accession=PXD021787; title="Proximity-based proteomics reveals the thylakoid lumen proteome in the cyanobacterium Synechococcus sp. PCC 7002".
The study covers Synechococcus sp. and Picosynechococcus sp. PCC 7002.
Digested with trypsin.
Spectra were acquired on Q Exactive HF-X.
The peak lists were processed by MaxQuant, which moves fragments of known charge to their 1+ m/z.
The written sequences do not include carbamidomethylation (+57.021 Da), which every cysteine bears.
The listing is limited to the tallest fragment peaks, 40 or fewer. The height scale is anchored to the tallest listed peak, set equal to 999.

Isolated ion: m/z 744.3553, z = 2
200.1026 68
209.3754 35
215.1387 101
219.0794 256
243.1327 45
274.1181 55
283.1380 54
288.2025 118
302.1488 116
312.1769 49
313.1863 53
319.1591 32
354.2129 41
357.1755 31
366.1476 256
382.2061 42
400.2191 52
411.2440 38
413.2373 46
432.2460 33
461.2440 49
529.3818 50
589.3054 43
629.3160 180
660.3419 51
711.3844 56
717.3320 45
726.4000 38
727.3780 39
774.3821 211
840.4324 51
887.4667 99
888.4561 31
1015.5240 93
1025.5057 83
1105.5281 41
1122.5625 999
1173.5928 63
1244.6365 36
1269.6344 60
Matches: {"M[Oxidation]AFPGQENSVVHR": "99%"}
Mods: oxidation on M1
Error: -1.8 ppm
Share of listed intensity explained: 55%
Bond coverage: 7 of 12
Protein: Glucosylglycerol-phosphate synthase (ggpS, O65979)
Precursor neutral mass: 1486.696 Da
Order taken from the database: M1-A2, G5-Q6, N8-V10, H12-R13
Ion assignments:
312.1769 → y2
411.2440 → y3
711.3844 → y6
840.4324 → y7
1025.5057 → y9
1122.5625 → y10
1269.6344 → y11
219.0794 → b2
366.1476 → b3
1105.5281 → y10-NH3
302.1488 → b3-CH4SO
283.1380 → internal PGQ
400.2191 → internal NSVV